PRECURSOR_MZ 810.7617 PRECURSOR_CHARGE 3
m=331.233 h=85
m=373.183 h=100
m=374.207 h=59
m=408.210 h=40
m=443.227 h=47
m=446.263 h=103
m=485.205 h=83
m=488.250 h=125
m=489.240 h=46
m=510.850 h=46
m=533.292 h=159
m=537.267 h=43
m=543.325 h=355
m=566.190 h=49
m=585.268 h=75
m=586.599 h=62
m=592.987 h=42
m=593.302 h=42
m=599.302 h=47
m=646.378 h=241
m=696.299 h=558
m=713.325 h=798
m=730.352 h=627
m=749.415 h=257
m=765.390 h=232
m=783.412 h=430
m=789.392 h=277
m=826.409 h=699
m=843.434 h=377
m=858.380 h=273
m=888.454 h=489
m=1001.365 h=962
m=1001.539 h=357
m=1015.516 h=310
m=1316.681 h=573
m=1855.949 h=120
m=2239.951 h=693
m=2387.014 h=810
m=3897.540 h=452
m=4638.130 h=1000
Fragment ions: 537.267 -> y5, 749.415 -> y7, 1015.516 -> y9, 373.183 -> b3, 789.392 -> b7, 888.454 -> b8, 1001.539 -> b9, 1316.681 -> b12
ID: RTDPTAFVIVTDVHEVLGEGFK
ID confidence: 90%
Close rivals: none in contention
PTMs: none
Chemical formula: C110H172N28O34
Precursor mass error: +1.7 ppm
Protein: Membrane protein (CD630_19500, Q187R0)
Protein positions: 261-282
Protein's organism: Clostridioides difficile
Neutral mass: 2429.263 Da
Stretches of unproven order: R1-D3, P4-F7, V10-D12, H14-E15, V16-L17, G18-K22

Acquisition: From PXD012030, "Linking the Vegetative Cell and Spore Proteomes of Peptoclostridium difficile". The analysed material came from Clostridioides difficile 630. Conditions of this sample: strain: 630; method: 15N metabolic labelling; ZIC-HILIC fractionation; nanoLC FT-ICR MS/MS. The enzyme used for digestion was trypsin.